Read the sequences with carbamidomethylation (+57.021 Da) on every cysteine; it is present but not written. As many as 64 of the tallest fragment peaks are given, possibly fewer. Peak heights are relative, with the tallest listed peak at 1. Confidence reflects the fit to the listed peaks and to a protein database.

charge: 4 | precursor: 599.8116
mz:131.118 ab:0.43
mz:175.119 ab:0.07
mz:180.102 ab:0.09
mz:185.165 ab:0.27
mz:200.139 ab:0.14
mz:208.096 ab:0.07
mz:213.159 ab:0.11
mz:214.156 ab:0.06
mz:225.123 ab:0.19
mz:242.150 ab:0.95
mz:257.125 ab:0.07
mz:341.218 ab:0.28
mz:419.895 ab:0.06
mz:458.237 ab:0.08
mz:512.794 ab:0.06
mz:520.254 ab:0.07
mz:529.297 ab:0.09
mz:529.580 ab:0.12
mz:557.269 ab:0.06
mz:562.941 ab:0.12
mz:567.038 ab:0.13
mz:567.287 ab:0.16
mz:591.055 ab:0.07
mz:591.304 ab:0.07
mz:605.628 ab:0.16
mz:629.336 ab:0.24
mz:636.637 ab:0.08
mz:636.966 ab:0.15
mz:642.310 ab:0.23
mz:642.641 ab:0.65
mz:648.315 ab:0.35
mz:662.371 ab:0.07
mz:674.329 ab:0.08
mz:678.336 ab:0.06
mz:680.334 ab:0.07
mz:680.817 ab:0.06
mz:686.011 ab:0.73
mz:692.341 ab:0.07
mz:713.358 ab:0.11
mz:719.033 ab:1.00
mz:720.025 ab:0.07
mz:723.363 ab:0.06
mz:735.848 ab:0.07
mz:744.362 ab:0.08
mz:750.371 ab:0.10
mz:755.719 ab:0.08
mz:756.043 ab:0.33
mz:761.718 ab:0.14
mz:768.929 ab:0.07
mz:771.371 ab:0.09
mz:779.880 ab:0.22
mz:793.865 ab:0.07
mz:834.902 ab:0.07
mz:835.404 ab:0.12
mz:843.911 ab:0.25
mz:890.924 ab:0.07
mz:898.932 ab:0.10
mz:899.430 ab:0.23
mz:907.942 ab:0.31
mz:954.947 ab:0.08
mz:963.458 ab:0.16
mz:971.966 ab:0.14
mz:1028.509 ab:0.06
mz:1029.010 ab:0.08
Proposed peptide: IQVLQQQADDAEERAERLQR
Match confidence: 0.99
Other possibilities: none
Modifications: none; Molecular formula: C98H166N34O36; Theoretical neutral mass: 2395.2204 Da; Precursor mass error: -1.3 ppm; Share of listed intensity explained: 64%; Residues whose order the peaks leave open: A11-E12, E13-Q19
Matched peaks:
* 175.12 = y1 +R
* 529.30 = y8²⁺
* 629.34 = y10²⁺ +AE
* 419.90 = y10³⁺
* 458.24 = y11³⁺ +D
* 744.36 = y12²⁺ +D
* 779.88 = y13²⁺ +A
* 520.25 = y13³⁺
* 843.91 = y14²⁺ +Q
* 562.94 = y14³⁺
* 907.94 = y15²⁺ +Q
* 605.63 = y15³⁺
* 971.97 = y16²⁺ +Q
* 648.32 = y16³⁺
* 1028.51 = y17²⁺ +L
* 686.01 = y17³⁺
* 719.03 = y18³⁺ +V
* 761.72 = y19³⁺ +Q
* 242.15 = b2 +IQ
* 341.22 = b3 +V
* 678.34 = y11-NH3²⁺
* 735.85 = y12-NH3²⁺
* 771.37 = y13-NH3²⁺
* 834.90 = y14-H2O²⁺
* 835.40 = y14-NH3²⁺
* 898.93 = y15-H2O²⁺
* 899.43 = y15-NH3²⁺
* 963.46 = y16-NH3²⁺
* 225.12 = b2-NH3
* 214.16 = a2
* 185.17 = int. VL-CO
* 213.16 = int. VL
* 257.13 = int. QQ
* 1029.01 = y17²⁺ M+1

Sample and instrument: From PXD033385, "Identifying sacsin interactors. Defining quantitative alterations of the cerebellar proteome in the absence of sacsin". Species listed for the study: Homo sapiens and Mus musculus. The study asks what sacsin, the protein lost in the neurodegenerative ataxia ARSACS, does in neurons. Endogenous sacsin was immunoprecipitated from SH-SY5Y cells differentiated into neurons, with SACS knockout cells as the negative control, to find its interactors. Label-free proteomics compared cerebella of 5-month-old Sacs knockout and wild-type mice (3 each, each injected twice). The sample: strain: C57BL/6; material: cerebellum; genotype: Sacs knockout; extract: whole tissue lysate (8 M urea); method: Orbitrap Exploris 480. Digestion enzyme: trypsin. Method used for fragmentation: HCD.